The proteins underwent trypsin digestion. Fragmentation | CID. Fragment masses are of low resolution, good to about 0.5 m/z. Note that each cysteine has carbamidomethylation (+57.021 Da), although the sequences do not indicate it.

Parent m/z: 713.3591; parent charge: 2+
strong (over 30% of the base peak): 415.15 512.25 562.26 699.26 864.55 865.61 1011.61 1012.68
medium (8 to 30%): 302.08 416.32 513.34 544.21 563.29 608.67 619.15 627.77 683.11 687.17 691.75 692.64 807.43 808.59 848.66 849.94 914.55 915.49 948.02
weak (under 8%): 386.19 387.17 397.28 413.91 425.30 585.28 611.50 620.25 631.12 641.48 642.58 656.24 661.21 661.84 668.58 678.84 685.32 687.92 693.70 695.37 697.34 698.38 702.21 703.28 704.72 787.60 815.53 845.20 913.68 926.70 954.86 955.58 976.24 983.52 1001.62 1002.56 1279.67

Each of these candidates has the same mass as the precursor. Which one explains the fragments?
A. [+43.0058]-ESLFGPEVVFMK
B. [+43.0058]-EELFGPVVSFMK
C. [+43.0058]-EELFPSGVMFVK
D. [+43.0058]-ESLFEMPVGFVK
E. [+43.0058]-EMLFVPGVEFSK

Best fit: B
Matching b and y ions: 5 for A, 15 for B, 8 for C, 3 for D and 3 for E.

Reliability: 85%
Ion assignments:
864.55	y8
865.61	y8+i
415.15	b3
1011.61	y9
512.25	y4
1012.68	y9+i
562.26	b4
914.55	b8
807.43	y7
619.15	b5
915.49	b8+i
808.59	y7+i
627.77	y11²⁺
302.08	b2
513.34	y4+i
563.29	b4+i
416.32	b3+i
544.21	b4-H2O
425.30	y3
1001.62	b9
1279.67	b11
815.53	b7
983.52	b9-H2O
387.17	a3
620.25	b5+i
397.28	b3-H2O